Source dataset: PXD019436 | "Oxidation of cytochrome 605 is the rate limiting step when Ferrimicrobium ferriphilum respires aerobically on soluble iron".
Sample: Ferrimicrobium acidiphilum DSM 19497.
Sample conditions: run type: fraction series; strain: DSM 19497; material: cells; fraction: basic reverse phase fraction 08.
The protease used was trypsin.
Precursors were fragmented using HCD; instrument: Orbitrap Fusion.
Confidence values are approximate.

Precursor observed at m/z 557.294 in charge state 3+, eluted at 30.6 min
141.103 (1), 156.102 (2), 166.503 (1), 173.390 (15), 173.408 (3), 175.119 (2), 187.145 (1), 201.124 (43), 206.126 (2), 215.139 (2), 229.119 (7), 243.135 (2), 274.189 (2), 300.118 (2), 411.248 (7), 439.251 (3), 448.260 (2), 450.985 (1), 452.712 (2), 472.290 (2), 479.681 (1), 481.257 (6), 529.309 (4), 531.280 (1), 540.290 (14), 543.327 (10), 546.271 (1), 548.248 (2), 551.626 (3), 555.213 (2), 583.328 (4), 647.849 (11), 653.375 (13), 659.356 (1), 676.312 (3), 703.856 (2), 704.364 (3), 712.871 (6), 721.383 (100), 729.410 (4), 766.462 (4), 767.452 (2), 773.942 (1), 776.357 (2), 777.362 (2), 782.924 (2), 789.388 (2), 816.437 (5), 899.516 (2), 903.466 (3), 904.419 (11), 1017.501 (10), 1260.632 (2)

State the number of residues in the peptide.
13 residues in total.

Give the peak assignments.
175.119: y1 | 274.189: y2 | 411.248: y3 | 206.126: y3++ | 540.290: y4 | 653.375: y5 | 766.462: y6 | 583.328: y9++ | 647.849: y10++ | 721.383: y11++ | 481.257: y11+++ | 229.119: b2 | 776.357: b6 | 904.419: b7 | 452.712: b7++ | 1017.501: b8 | 439.251: y7-NH3++ | 712.871: y11-NH3++ | 201.124: a2 | 215.139: int. LE-CO | 243.135: int. LE | 548.248: int. FERD

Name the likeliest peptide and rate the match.
- DIFERDQLLEHVR (confidence 99%)